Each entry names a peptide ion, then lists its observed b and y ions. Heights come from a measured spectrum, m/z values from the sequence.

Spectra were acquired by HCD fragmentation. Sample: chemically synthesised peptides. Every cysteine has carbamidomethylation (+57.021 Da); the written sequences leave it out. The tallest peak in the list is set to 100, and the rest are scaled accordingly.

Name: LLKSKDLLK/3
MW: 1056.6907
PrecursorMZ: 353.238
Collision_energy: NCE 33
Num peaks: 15
147.113 75 y1
227.175 7 b2
260.197 34 y2
343.216 4 b6++
352.221 2 y6++
373.281 24 y3
416.269 32 y7++
442.302 6 b4
472.811 12 y8++
488.308 25 y4
616.403 14 y5
685.424 34 b6
703.435 100 y6
798.508 7 b7
831.530 18 y7

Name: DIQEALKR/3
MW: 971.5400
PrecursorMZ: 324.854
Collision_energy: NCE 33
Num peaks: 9
175.119 100 y1
208.653 5 y3++
244.171 9 y4++
303.214 77 y2
357.177 17 b3
416.298 48 y3
486.219 9 b4
487.335 39 y4
616.378 27 y5

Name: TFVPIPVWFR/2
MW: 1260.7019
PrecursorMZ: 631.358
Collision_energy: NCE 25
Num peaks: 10
249.123 100 b2
348.192 24 b3
352.698 9 y5++
445.245 2 b4
457.766 19 y7++
507.300 19 y8++
704.388 29 y5
817.472 2 y6
914.525 91 y7
1013.593 7 y8

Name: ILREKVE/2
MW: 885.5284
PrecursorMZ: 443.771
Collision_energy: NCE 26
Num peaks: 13
148.060 41 y1
227.175 5 b2
247.129 25 y2
320.711 7 b5++
370.245 100 b6++
375.224 3 y3
383.277 5 b3
387.229 11 y6++
512.319 3 b4
640.414 72 b5
660.367 15 y5
739.482 42 b6
773.452 20 y6

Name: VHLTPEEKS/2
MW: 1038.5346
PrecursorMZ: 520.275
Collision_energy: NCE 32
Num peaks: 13
106.050 2 y1
234.145 15 y2
237.135 100 b2
350.219 37 b3
363.187 14 y3
451.266 28 b4
470.740 67 y8++
589.283 42 y5
677.362 12 b6
690.330 27 y6
803.415 47 y7
806.404 19 b7
940.473 3 y8

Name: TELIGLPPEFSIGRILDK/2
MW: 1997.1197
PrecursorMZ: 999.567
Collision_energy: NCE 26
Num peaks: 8
344.182 17 b3
514.287 33 b5
627.371 33 b6
686.385 58 y12++
771.438 8 y14++
827.980 8 y15++
884.522 8 y16++
1371.763 100 y12

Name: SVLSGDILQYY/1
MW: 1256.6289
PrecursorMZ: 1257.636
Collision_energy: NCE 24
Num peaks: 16
182.081 2 y1
300.192 2 b3
345.145 3 y2
387.224 2 b4
473.203 10 y3
559.272 24 b6
586.287 13 y4
672.356 64 b7
699.371 7 y5
785.440 62 b8
814.398 2 y6
871.420 6 y7
913.499 87 b9
958.452 13 y8
1071.536 18 y9
1076.562 100 b10

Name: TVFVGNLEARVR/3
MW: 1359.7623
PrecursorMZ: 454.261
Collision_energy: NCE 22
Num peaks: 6
201.123 11 b2
348.192 2 b3
457.762 10 y8++
507.296 10 y9++
580.830 100 y10++
630.368 2 y5